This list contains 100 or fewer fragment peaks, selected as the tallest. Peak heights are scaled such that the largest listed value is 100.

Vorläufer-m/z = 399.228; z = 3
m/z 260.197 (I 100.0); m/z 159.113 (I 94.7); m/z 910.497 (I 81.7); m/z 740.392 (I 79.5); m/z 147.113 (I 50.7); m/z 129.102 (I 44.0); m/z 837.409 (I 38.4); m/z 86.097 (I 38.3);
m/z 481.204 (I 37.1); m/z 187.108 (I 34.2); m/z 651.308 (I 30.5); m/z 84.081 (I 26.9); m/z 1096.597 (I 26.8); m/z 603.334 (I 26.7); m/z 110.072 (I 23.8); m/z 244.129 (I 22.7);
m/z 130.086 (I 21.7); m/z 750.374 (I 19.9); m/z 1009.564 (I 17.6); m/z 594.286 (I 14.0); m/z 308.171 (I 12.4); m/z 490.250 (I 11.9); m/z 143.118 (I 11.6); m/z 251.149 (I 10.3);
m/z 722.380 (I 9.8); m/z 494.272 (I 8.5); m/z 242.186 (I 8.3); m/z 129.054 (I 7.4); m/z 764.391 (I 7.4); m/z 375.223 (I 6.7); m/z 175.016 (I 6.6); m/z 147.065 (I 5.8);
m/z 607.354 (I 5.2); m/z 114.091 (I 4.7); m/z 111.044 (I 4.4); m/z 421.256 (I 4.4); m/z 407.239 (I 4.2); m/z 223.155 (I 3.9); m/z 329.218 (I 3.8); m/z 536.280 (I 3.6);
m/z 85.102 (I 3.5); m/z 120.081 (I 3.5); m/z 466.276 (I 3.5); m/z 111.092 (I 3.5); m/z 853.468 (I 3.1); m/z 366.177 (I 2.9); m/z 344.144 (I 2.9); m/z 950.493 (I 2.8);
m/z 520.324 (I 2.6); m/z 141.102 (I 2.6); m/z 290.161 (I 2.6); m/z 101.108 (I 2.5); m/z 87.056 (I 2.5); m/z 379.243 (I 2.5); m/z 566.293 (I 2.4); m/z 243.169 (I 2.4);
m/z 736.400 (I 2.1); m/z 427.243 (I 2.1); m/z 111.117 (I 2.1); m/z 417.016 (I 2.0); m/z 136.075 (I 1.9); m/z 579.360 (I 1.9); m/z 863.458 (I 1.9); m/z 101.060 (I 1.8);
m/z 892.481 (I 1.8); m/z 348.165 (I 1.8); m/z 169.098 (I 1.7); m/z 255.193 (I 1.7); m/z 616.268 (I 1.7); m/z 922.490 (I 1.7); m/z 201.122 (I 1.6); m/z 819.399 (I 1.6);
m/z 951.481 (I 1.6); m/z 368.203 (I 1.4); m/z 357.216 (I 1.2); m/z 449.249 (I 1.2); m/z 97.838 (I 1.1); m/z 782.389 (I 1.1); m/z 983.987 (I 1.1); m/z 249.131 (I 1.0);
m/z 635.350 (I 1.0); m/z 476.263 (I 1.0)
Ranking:
  VSVGIHLDDLK, firm
Elemental formula: C53H90N14O17
Explained intensity: 77%
Bonds covered: 10 of 10
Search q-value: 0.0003
Identified fragments: 84.08 is imm. K-NH3; 86.10 is imm. L/I; 101.11 is imm. K; 110.07 is imm. H; 129.10 is y1-H2O; 130.09 is y1-NH3; 147.11 is y1; 159.11 is a2; 169.10 is b2-H2O; 187.11 is b2; 223.16 is internal-IH-CO; 242.19 is y2-H2O; 243.17 is y2-NH3; 244.13 is internal-SVG; 251.15 is internal-IH; 260.20 is y2; 308.17 is internal-GIH; 344.14 is internal-LDD; 357.22 is y3-H2O; 366.18 is internal-HLD; 375.22 is y3; 407.24 is internal-VGIH; 421.26 is internal-GIHL; 427.24 is y7++; 481.20 is internal-HLDD; 490.25 is y4; 603.33 is y5; 722.38 is y6-H2O; 740.39 is y6; 853.47 is y7; 892.48 is y8-H2O; 910.50 is y8; 1009.56 is y9; 1096.60 is y10

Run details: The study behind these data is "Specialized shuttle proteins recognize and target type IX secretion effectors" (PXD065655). The material is from Flavobacterium johnsoniae. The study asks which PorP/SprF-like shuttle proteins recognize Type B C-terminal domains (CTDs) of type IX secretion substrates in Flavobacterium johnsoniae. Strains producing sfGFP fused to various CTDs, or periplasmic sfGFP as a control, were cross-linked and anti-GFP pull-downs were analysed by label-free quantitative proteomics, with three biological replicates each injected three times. Conditions of this sample: strain: CJ1827 (streptomycin-resistant derivative of ATCC 17061); material: cell lysate; medium: Casitone Yeast Extract (CYE); extract: anti-GFP co-immunoprecipitation after DSSO cross-linking. Cleaved with trypsin. Instrument of acquisition: Q Exactive Plus. Fragment peaks have been charge-reduced to 1+ wherever their charge could be determined.